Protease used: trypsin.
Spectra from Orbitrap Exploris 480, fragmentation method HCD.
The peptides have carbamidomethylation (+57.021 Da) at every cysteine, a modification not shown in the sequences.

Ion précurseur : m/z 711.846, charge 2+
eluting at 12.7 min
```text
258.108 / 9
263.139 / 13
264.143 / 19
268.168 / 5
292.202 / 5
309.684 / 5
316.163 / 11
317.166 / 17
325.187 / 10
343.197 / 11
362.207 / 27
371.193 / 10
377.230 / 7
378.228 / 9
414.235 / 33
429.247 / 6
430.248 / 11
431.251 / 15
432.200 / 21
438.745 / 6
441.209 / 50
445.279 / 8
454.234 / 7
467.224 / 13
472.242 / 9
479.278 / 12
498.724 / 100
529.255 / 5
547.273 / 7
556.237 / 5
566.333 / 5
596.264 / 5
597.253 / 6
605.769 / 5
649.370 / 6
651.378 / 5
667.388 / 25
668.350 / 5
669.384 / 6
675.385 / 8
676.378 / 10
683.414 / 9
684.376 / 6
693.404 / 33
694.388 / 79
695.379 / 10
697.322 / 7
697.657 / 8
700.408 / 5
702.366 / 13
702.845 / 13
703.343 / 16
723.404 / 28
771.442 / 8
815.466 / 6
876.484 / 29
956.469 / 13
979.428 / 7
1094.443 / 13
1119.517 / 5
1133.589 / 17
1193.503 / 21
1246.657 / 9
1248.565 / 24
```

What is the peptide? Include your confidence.
LVVDDREEYER (very strong, 99%)

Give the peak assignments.
432.200 → y6-H2O++
441.209 → y6++
467.224 → y3
498.724 → y7++
556.237 → y8++
596.264 → y4
597.253 → y9-NH3++
605.769 → y9++
702.845 → precursor-H2O++
703.343 → precursor-NH3++
956.469 → b8
1094.443 → y8-NH3
1119.517 → b9
1193.503 → y9-NH3
1248.565 → b10

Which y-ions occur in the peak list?
y3, y4, y6, y7, y8 and y9.